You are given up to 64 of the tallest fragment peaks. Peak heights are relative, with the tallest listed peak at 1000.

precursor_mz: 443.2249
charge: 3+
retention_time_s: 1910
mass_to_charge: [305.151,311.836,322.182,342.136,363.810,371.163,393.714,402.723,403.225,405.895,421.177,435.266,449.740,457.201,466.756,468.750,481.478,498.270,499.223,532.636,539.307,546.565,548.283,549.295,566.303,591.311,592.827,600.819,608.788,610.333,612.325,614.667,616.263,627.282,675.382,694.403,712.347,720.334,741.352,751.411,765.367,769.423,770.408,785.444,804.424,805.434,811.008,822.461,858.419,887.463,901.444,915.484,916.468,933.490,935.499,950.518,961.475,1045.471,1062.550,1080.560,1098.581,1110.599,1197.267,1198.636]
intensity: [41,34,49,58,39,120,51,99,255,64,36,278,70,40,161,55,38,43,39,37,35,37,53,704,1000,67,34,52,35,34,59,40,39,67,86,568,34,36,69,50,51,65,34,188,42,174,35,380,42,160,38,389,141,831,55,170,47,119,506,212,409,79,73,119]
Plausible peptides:
* ETFQQKMLRF: 90%
Precursor mass error: -17.0 ppm
Explained intensity: 53%
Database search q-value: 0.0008
Source protein: Telomeric repeat-binding factor 2 (TERF2, Q15554)
Residues whose order the peaks leave open: R9-F10
Annotation:
* 566.303 = y4+
* 933.490 = y7-NH3+
* 549.295 = y8++
* 694.403 = y5+
* 822.461 = y6+
* 435.266 = y3+
* 403.225 = y6-NH3++
* 1080.560 = y8-NH3+
* 805.434 = y6-NH3+
* 950.518 = y7+
* 1198.636 = y9+
* 591.311 = y9-NH3++
* 322.182 = y2+
* 616.263 = b5-H2O+

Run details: Organism(s): Homo sapiens. Recorded for this sample: material: pleural effusion cells; clinical group: epithelioid malignant pleural mesothelioma; extract: HLA class I peptides (W6/32 immunoprecipitation). The peptides were analyzed without enzymatic digestion. MS instrument: Bruker Daltonics timsTOF series.